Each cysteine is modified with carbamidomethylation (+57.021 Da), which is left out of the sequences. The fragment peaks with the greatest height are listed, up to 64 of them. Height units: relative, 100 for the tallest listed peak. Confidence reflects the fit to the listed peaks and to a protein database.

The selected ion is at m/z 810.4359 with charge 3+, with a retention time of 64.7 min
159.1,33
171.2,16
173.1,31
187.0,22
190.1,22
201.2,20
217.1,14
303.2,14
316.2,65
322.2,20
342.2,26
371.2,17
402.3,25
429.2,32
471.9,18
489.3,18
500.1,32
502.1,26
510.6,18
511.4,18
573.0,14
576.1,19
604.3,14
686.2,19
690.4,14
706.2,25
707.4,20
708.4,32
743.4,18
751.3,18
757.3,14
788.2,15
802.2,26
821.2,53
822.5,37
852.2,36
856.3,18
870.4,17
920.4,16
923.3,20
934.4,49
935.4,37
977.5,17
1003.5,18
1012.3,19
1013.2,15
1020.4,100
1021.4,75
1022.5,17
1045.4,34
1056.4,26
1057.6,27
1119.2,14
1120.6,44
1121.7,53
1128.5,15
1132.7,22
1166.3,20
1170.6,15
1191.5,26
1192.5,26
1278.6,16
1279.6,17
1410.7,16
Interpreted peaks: 1020.4 = y9, 1021.4 = y9 M+1, 821.2 = y14^2+, 852.2 = y7, 500.1 = y4-NH3, 402.3 = y3, 923.3 = y8, 751.3 = y6, 1003.5 = y17^2+ or y9-NH3, 788.2 = b7, 1128.5 = b20^2+, 303.2 = y2, 604.3 = y5, 1119.2 = b20-H2O^2+
Putative peptide: LVNPQHVFLTFLPATFSDVQR
ID confidence: firm, 99%
Modifications: none
Calculated mass: 2428.2903 Da
Error: -1.8 ppm
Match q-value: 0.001
Neutral mass: 2428.286 Da

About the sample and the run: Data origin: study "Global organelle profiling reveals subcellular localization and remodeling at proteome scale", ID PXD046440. Species listed for the study: Homo sapiens and Human coronavirus OC43. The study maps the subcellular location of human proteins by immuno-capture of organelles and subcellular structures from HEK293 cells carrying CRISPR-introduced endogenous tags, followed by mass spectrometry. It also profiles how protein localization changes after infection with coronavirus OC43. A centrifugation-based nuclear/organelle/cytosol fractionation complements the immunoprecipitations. Digest: trypsin. MS2 spectra: HCD, acquired on Orbitrap Fusion Lumos. MS2 resolution: low (0.5 m/z tolerance).